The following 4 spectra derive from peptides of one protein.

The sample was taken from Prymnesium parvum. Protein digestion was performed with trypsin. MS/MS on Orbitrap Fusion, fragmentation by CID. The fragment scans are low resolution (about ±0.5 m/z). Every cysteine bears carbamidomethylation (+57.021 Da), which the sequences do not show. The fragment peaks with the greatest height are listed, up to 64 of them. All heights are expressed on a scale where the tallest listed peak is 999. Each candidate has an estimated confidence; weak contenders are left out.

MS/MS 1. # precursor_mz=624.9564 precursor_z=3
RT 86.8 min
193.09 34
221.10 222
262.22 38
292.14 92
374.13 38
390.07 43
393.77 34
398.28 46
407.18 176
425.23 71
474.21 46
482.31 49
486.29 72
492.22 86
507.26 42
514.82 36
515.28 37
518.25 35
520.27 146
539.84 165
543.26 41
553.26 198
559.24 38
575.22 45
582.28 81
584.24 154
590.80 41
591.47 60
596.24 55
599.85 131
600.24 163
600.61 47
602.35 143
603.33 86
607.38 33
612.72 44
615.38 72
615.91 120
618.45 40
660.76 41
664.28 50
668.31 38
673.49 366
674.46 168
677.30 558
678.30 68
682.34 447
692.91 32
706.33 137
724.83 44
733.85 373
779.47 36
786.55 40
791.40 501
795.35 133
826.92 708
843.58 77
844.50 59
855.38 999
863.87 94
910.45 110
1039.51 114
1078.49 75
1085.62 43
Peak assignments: y2 = 262.22; y3 = 425.23; y4 = 553.26; y5 = 682.34; y6 = 795.35; y6(2+) = 398.28; y7 = 910.45; y8 = 1039.51; y9(2+) = 584.24; y10(2+) = 677.30; y11(2+) = 733.85; y12(2+) = 791.40; y13(2+) = 826.92; y14(2+) = 855.38; b2 = 221.10; b3 = 292.14; b4 = 407.18; b6 = 706.33; b8(2+) = 482.31; b9 = 1078.49; b9(2+) = 539.84; b10(2+) = 596.24; b11(2+) = 660.76; b14(2+) = 863.87; y5-H2O = 664.28; a2 = 193.09; a5 = 492.22; b5 or y8(2+) = 520.27
Top candidate: YGADLWKEDIEQYDK (99%)

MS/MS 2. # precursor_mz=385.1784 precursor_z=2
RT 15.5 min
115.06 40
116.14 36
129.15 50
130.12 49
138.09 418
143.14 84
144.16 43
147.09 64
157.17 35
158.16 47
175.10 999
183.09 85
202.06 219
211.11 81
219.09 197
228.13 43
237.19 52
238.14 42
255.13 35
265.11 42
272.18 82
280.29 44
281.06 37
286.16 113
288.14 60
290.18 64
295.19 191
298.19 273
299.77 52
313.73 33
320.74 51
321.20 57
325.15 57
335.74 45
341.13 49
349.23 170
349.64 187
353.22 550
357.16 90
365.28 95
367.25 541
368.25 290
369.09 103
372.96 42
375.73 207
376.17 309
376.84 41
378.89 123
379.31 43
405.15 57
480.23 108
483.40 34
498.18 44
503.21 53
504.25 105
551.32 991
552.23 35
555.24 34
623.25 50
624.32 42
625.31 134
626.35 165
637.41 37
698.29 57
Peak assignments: y1 = 147.09; y3 = 365.28; y4 = 480.23; y5 = 551.32; y6 = 698.29; y6(2+) = 349.64; b2 = 219.09; b3 = 290.18; b4 = 405.15; b6 = 623.25; y1-H2O = 129.15; b3-H2O = 272.18; precursor-H2O(2+) = 376.17
Top candidate: AM[Oxidation]ADFAK (99%)

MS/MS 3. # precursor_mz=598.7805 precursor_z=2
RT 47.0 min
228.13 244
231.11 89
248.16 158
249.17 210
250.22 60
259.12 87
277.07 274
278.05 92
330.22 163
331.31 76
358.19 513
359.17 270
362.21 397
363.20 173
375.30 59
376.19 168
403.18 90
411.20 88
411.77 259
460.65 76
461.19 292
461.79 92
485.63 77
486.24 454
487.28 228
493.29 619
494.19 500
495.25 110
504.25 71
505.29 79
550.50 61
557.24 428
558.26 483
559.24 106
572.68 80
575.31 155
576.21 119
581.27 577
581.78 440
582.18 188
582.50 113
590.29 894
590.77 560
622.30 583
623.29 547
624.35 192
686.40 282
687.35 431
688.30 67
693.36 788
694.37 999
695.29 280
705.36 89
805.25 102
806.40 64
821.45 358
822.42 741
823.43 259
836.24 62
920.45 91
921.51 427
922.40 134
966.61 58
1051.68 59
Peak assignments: y2 = 248.16; y3 = 362.21; y4 = 493.29; y5 = 622.30; y6 = 693.36; y7 = 821.45; y7(2+) = 411.20; y8 = 920.45; y8(2+) = 460.65; b2 = 277.07; b3 = 376.19; b4 = 504.25; b5 = 575.31; y2-NH3 = 231.11; b2-H2O = 259.12; b3-H2O = 358.19; b4-H2O = 486.24; b5-NH3 = 558.26; b6-H2O = 686.40; b6-NH3 = 687.35; a2 = 249.17; precursor-NH3(2+) = 590.77; b5-NH3+i = 559.24; b6-NH3+i = 688.30
Top candidate: EFVQAEMNTK (99%)

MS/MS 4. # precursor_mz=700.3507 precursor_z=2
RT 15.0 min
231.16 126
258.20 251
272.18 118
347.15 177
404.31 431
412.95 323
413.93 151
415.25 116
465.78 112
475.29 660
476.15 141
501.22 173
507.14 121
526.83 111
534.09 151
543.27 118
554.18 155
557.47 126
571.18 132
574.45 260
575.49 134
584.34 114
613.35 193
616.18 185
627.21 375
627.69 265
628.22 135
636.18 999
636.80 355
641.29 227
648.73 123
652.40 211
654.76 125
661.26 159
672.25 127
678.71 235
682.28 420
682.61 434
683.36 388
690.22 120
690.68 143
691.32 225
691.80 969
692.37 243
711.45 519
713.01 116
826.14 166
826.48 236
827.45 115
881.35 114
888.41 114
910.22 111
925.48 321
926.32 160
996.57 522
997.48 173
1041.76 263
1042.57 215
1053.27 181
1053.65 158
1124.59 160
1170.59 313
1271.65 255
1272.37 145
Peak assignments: y3 = 347.15; y4 = 404.31; y5 = 475.29; y6 = 574.45; y7 = 711.45; y8(2+) = 412.95; y11 = 1170.59; y12 = 1271.65; y12(2+) = 636.18; b7 = 826.48; b8 = 925.48; b9 = 996.57; b10 = 1053.65; b11 = 1124.59; y2-H2O = 258.20; b4-H2O = 501.22; precursor-H2O(2+) = 691.80; y5+i = 476.15; b7+i = 827.45; b8+i = 926.32; b9+i = 997.48
Top candidate: KTECGIHVAGAEK (99%)

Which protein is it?
Thioredoxin domain-containing protein (AB1Y20_000819, A0AB34K6I6).

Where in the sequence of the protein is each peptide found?
YGADLWKEDIEQYDK (161-175), KTECGIHVAGAEK (318-330), EFVQAEMNTK (402-411), AMADFAK (437-443).

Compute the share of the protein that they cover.
45 of 448 residues; coverage 10%.